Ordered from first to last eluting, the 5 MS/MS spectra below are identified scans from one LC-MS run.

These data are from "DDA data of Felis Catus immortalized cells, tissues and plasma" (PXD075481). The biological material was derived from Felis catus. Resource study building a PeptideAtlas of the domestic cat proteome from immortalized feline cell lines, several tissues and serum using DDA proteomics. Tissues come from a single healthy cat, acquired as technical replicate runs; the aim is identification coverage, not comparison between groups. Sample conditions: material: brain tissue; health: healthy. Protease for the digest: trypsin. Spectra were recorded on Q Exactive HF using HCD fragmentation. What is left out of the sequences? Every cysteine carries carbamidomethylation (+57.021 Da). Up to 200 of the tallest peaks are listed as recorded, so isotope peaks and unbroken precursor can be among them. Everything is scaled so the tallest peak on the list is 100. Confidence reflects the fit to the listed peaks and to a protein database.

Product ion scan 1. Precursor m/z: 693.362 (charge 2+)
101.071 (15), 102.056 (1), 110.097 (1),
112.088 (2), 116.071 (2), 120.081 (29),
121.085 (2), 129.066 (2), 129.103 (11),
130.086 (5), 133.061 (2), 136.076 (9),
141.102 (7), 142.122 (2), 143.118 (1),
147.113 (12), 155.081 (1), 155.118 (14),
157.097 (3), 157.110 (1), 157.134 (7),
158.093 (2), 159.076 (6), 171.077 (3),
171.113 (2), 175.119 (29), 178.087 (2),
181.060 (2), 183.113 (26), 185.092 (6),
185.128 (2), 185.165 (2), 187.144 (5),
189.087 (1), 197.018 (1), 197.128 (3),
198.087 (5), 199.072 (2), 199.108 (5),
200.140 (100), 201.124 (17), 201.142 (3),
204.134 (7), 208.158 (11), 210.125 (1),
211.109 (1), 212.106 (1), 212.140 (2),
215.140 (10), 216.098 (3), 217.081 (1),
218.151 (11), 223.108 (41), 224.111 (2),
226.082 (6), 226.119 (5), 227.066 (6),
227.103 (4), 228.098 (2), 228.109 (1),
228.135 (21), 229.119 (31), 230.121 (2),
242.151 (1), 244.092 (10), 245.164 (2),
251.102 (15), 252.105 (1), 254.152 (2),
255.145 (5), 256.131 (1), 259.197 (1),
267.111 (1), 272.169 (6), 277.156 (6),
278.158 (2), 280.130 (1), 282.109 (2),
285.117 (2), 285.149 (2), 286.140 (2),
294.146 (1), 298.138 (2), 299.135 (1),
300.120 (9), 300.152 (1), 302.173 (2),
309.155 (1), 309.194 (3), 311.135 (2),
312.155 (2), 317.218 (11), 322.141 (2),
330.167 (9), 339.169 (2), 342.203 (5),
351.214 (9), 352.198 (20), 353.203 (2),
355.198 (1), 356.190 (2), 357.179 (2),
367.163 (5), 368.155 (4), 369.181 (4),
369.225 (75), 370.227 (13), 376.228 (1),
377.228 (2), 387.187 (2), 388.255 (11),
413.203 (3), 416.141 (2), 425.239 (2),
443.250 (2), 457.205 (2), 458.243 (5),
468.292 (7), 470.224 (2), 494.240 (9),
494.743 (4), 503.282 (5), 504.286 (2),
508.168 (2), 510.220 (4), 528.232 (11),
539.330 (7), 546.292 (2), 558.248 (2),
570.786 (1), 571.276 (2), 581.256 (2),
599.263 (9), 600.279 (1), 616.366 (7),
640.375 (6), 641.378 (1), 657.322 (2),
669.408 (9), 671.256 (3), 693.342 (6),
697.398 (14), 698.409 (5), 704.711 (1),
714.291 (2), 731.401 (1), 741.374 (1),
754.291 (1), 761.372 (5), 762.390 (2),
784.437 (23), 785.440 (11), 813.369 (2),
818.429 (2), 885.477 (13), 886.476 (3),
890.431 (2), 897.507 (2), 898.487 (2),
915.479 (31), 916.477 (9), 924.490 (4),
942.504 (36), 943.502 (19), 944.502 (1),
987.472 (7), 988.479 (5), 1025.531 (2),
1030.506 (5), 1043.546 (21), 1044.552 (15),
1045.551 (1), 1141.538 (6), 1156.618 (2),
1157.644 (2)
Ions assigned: 147.113: y1, 218.151: y2, 317.218: y3, 388.255: y4, 503.282: y5, 616.366: y6, 818.429: y8, 915.479: y9, 458.243: y9++, 1030.506: y10, 228.135: b2, 356.190: b3, 129.103: y1-H2O, 130.086: y1-NH3, 201.124: y2-NH3, 1141.538: y11-NH3, 570.786: y11-H2O++, 571.276: y11-NH3++, 210.125: b2-H2O, 211.109: b2-NH3, 339.169: b3-NH3, 200.140: a2, 242.151: int. AVA, 282.109: int. DPS-H2O, 286.140: int. DAV, 300.120: int. DPS, 357.179: int. IQD, 413.203: int. PSDL, 528.232: int. PSDLD, 599.263: int. PSDLDA, 101.071: imm. Q, 201.142: a2 isotope, 504.286: y5 isotope, 916.477: y9 isotope
Candidate peptides:
1. NIQDPSDLDAVAK [good]
Matched intensity: 29%; Backbone bonds with an ion: 10 of 12; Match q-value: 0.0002; Source protein: Family with sequence similarity 120A (FAM120A, A0ABI7WZ86); Protein's organism: Felis catus

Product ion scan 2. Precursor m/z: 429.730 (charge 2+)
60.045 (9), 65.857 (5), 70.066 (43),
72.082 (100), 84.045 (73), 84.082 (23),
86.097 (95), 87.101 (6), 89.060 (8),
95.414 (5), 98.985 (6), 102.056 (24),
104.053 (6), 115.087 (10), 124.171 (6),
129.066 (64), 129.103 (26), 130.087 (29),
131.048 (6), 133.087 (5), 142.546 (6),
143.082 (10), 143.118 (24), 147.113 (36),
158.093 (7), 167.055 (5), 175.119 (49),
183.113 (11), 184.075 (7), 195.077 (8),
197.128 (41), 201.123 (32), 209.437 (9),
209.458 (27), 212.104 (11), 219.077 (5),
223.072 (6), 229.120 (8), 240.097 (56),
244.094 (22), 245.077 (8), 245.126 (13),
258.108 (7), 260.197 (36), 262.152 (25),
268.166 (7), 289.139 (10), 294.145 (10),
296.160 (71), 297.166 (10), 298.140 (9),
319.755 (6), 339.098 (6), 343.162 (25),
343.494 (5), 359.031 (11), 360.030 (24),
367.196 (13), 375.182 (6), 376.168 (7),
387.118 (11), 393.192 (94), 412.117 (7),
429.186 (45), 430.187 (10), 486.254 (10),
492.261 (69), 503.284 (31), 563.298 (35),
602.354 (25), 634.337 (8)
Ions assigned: 175.119: y1, 262.152: y2, 393.192: y3, 492.261: y4, 563.298: y5, 634.337: y6, 296.160: b3, 367.196: b4, 158.093: y1-NH3, 245.126: y2-NH3, 375.182: y3-H2O, 376.168: y3-NH3, 84.045: a1, 197.128: a2, 268.166: a3, 115.087: int. AA-CO, 143.082: int. AA, 60.045: imm. S, 72.082: imm. V, 86.097: imm. L/I, 104.053: imm. M, 87.101: imm. L/I isotope, 297.166: b3 isotope
Candidate peptides:
1. (-17.03)-QIAAVMSR [firm]
Matched intensity: 48%; Backbone bonds with an ion: 6 of 7; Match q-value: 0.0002; Source protein: Piccolo presynaptic cytomatrix protein (PCLO, A0ABI7YPI8); Protein's organism: Felis catus

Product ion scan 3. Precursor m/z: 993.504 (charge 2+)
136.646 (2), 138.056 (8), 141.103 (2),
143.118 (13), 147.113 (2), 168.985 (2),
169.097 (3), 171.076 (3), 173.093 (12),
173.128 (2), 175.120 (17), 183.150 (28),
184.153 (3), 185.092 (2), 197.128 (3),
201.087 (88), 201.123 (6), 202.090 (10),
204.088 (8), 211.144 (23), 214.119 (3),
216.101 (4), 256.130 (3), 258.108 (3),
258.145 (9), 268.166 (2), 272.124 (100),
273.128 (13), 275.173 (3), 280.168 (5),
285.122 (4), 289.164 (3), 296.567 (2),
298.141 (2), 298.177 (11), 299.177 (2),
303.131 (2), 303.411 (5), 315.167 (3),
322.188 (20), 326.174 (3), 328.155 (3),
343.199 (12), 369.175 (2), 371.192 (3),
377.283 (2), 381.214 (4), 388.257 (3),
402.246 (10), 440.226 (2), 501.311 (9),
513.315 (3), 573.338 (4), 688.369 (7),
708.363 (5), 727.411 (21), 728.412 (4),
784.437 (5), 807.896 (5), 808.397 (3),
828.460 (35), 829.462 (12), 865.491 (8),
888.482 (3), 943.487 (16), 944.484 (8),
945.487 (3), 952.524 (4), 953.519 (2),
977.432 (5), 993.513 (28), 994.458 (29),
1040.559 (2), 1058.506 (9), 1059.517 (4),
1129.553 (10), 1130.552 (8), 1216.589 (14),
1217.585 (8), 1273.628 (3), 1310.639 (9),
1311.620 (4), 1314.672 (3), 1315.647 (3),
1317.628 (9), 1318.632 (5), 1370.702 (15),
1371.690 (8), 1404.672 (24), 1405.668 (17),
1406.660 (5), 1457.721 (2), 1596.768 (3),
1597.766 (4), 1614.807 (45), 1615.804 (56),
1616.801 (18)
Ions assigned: 147.113: y1, 275.173: y2, 388.257: y3, 573.338: y5, 688.369: y6, 888.482: y8, 1273.628: y12, 1370.702: y13, 1457.721: y14, 1615.804: y16, 201.123: b2, 784.437: b9, 258.145: y2-NH3, 173.128: a2, 993.513: p++, 1616.801: y16 isotope
Candidate peptides:
1. LSLGGTSPAGQETVDANLQK [good]
Matched intensity: 17%; Backbone bonds with an ion: 12 of 19; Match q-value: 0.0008; Source protein: Metaxin (MTX3, A0ABI7YRI6); Protein's organism: Felis catus
Further peaks fit a co-eluting peptide: AEAVPLSTSADDTPEVLNR [z=2] - 175.120: y1, 201.087: b2, 272.124: b3, 289.164: y2, 371.192: b4, 402.246: y3, 727.411: y6, 828.460: y7, 943.487: y8, 1129.553: y10, 1216.589: y11, 1317.628: y12, 1404.672: y13, 1614.807: y15

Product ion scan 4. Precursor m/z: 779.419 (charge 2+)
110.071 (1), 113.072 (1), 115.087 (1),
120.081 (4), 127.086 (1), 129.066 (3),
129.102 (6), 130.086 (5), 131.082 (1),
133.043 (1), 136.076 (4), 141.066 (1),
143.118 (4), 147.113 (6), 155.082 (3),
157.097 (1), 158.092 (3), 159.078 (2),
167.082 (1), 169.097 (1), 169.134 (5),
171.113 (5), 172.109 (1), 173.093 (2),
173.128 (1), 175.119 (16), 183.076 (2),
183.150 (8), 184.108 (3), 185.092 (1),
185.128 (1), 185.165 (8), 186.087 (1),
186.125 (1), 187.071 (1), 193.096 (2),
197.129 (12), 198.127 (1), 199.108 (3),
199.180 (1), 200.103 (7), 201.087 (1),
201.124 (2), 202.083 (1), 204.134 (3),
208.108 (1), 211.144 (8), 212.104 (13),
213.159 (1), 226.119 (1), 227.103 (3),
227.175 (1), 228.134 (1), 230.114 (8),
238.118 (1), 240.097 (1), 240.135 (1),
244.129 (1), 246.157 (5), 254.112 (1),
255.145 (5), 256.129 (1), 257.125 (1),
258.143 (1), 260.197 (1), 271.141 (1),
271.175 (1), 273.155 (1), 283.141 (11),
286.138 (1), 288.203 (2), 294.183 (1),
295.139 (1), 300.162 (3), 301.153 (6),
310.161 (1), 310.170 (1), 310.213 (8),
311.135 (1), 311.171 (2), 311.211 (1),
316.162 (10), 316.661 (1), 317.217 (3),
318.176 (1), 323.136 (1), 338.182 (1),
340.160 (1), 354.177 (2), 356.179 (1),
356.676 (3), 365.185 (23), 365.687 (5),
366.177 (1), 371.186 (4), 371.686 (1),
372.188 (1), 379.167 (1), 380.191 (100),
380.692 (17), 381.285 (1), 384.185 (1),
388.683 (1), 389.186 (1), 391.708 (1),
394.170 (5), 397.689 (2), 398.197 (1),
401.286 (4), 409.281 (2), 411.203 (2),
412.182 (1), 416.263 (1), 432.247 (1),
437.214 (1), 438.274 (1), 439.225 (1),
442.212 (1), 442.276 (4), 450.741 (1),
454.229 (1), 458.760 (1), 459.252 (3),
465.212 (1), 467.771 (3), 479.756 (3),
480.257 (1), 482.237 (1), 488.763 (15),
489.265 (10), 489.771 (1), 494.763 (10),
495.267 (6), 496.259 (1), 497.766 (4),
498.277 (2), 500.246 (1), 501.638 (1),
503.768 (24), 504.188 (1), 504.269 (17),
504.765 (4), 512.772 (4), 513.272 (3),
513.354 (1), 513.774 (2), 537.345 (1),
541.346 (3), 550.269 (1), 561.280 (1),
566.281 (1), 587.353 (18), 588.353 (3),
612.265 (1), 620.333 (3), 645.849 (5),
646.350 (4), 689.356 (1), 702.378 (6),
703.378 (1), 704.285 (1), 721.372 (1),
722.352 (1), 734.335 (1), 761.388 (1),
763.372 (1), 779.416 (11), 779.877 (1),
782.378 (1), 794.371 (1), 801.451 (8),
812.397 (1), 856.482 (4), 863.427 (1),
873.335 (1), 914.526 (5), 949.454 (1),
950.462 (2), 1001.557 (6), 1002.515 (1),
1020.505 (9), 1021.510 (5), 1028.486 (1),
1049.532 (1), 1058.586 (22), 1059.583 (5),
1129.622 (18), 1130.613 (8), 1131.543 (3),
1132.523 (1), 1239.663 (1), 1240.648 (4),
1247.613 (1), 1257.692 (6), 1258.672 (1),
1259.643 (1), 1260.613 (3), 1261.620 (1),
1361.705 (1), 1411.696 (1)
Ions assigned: 175.119: y1, 288.203: y2, 401.286: y3, 587.353: y5, 702.378: y6, 801.451: y7, 914.526: y8, 1001.557: y9, 1058.586: y10, 1129.622: y11, 1257.692: y12, 129.066: b2, 230.114: b3, 301.153: b4, 500.246: b6, 1028.486: b12, 158.092: y1-NH3, 271.175: y2-NH3, 1239.663: y12-H2O, 1240.648: y12-NH3, 620.333: y12-H2O++, 212.104: b3-H2O, 283.141: b4-H2O, 411.203: b5-H2O, 412.182: b5-NH3, 482.237: b6-H2O, 273.155: a4, 779.416: p++, 240.135: int. GSL-H2O, 257.125: int. QAG, 258.143: int. GSL, 271.141: int. AQA, 372.188: int. TAQA, 588.353: y5 isotope, 703.378: y6 isotope, 1059.583: y10 isotope
Candidate peptides:
1. AGTAQAGSLVDGELLR [firm]
Matched intensity: 26%; Backbone bonds with an ion: 14 of 15; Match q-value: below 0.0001; Source protein: GRIP1 associated protein 1 (GRIPAP1, A0ABI7W379); Protein's organism: Felis catus

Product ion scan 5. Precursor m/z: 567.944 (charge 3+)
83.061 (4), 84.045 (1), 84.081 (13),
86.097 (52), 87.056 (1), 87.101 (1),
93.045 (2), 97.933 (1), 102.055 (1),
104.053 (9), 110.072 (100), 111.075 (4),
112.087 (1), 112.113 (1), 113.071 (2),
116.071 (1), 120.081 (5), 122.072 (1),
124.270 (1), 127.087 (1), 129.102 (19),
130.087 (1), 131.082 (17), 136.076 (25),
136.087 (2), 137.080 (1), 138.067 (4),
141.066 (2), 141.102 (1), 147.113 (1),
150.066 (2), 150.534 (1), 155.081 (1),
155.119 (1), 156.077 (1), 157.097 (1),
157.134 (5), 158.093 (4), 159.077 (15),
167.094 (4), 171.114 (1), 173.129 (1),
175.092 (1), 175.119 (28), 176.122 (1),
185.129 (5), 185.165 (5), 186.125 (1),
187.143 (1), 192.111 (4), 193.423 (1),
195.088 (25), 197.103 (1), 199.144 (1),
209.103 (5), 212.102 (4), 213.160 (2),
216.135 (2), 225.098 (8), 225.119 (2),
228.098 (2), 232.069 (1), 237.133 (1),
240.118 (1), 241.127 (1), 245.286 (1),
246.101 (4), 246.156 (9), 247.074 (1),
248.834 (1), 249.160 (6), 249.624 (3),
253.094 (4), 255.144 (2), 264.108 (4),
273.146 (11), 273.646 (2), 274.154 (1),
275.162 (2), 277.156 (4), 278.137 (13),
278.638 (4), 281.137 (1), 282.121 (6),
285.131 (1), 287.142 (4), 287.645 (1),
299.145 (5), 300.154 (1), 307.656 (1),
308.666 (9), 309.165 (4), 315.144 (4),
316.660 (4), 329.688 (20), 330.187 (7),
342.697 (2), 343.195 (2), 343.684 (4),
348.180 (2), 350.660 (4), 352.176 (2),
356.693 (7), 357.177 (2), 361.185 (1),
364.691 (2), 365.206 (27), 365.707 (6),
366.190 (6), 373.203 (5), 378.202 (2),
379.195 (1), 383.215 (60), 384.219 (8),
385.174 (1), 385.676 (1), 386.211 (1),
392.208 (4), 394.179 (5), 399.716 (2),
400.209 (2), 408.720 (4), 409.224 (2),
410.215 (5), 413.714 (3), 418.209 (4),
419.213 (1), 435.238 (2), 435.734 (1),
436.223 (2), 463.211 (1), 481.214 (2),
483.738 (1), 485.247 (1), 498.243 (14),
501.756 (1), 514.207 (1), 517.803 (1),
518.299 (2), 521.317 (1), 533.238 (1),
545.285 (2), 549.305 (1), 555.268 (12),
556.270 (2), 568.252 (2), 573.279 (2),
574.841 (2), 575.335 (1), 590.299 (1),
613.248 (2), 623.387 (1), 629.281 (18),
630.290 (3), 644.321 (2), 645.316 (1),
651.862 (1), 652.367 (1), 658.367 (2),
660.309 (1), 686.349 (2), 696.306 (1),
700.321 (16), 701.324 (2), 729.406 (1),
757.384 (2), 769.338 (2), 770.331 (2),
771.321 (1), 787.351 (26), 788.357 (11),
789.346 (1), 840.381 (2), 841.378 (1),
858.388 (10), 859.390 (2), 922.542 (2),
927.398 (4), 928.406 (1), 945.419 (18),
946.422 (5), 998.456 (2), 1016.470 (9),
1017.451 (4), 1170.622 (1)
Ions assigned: 175.119: y1, 246.156: y2, 383.215: y3, 192.111: y3++, 498.243: y4, 249.624: y4++, 629.281: y5, 315.144: y5++, 700.321: y6, 350.660: y6++, 787.351: y7, 394.179: y7++, 858.388: y8, 945.419: y9, 195.088: b2, 282.121: b3, 410.215: b4, 573.279: b5, 287.142: b5++, 343.684: b6++, 501.756: b10++, 660.309: b13++, 158.093: y1-NH3, 365.206: y3-H2O, 366.190: y3-NH3, 481.214: y4-NH3, 769.338: y7-H2O, 770.331: y7-NH3, 385.174: y7-H2O++, 840.381: y8-H2O, 998.456: y10-H2O, 264.108: b3-H2O, 392.208: b4-H2O, 555.268: b5-H2O, 278.137: b5-H2O++, 413.714: b8-H2O++, 167.094: a2, 545.285: a5, 131.082: int. AS-CO, 141.066: int. AS-H2O, 157.134: int. LA-CO, 159.077: int. AS, 185.129: int. LA, 209.103: int. HA, 216.135: int. SK, 225.098: int. DH-CO, 247.074: int. MD, 249.160: int. YL-CO, 253.094: int. DH, 277.156: int. YL, 343.195: int. LASA, 361.185: int. SKY-H2O, 379.195: int. SKY, 84.081: imm. K-NH3, 86.097: imm. L/I, 104.053: imm. M, 110.072: imm. H, 112.087: imm. R-NH3, 136.076: imm. Y, 87.101: imm. L/I isotope, 111.075: imm. H isotope, 137.080: imm. Y isotope, 176.122: y1 isotope, 278.638: b5-H2O++ isotope, 287.645: b5++ isotope, 384.219: y3 isotope, 556.270: b5-H2O isotope, 630.290: y5 isotope, 701.324: y6 isotope, 788.357: y7 isotope, 841.378: y8-H2O isotope, 859.390: y8 isotope, 946.422: y9 isotope
Candidate peptides:
1. HGSKYLASASAMDHAR [firm]
Matched intensity: 72%; Backbone bonds with an ion: 14 of 15; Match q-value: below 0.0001; Source protein: Myelin basic protein (MBP, A0ABI7VTS4); Protein's organism: Felis catus